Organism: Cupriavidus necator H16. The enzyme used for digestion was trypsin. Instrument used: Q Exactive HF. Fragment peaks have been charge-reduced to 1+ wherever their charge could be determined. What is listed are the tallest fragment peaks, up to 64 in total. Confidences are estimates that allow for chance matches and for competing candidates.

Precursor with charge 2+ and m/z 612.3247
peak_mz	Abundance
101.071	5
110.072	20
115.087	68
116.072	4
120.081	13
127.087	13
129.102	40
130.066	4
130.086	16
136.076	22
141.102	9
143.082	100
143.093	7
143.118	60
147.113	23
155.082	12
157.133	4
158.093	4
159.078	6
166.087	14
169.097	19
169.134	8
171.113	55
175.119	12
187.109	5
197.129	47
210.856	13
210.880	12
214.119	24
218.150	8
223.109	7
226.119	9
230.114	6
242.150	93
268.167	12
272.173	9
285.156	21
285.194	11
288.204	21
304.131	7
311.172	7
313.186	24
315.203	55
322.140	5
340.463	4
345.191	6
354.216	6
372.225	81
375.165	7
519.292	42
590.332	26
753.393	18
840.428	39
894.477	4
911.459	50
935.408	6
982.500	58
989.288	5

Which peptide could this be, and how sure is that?
AAVAASYAFGPAK
Conf.: very high, 99%
Could also be: n/a

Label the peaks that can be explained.
147.113,y1
218.150,y2
315.203,y3
372.225,y4
519.292,y5
590.332,y6
753.393,y7
840.428,y8
911.459,y9
982.500,y10
143.082,b2
242.150,b3
313.186,b4
129.102,y1-H2O
130.086,y1-NH3
354.216,y4-H2O
115.087,a2
285.194,a4
127.087,internal GP-CO
141.102,internal PA-CO
143.118,internal AV-CO
155.082,internal GP
159.078,internal AS
169.097,internal PA
171.113,internal AV
226.119,internal GPA
230.114,internal AAS
304.131,internal ASY-H2O
322.140,internal ASY
120.081,immonium F
136.076,immonium Y

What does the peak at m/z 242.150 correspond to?
The ion b3 gives the peak at m/z 242.150; it corresponds to the first 3 residues (AAV), charge 1+.